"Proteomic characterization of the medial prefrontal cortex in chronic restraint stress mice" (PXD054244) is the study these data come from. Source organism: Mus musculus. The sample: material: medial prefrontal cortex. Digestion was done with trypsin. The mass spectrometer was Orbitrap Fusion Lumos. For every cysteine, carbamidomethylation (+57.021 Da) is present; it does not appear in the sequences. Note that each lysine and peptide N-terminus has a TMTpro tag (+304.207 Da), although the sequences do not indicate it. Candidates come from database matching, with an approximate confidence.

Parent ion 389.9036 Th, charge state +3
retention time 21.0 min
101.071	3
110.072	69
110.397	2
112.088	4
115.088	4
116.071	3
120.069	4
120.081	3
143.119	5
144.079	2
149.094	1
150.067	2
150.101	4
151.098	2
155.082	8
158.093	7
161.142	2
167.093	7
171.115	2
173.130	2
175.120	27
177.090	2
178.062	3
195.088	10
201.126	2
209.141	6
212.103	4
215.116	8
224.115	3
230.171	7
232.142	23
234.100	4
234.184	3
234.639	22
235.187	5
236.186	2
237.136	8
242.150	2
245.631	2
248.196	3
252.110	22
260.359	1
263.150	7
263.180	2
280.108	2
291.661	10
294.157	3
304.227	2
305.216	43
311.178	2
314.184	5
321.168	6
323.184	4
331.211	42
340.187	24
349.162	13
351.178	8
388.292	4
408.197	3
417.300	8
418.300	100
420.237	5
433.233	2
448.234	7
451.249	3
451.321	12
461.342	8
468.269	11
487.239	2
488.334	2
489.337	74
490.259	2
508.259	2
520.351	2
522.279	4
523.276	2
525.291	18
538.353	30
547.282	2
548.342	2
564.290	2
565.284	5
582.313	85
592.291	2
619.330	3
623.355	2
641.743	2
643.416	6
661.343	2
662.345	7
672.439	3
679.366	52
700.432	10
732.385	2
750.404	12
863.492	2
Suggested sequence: LAPGGHVGR
Probability: 99%
PTMs: only the fixed ones
Monoisotopic mass: 1166.6845 Da
Error: +3.8 ppm
Cleavages seen: 8 of 8
Fragment ions: y1 175.120, y2 232.142, y3 331.211, y4 468.269, y4++ 234.639, y5 525.291, y5++ 263.150, y6 582.313, y6++ 291.661, y7 679.366, y7++ 340.187, y8 750.404, b1 418.300, b2 489.337, b4 643.416, b5 700.432, y1-NH3 158.093, y2-NH3 215.116, y3-NH3 314.184, y6-NH3 565.284, y7-NH3 662.345, a2 461.342, a5 672.439, int. PG 155.082, int. GH-CO 167.093, int. GH 195.088, int. HV-CO 209.141, int. PGG 212.103, int. HV 237.136, int. GGH 252.110, int. GHV 294.157, int. PGGH 349.162, int. GGHV 351.178, int. PGGHV 448.234, imm(H) 110.072, imm(R-NH3) 112.088, cleaved tag 305.216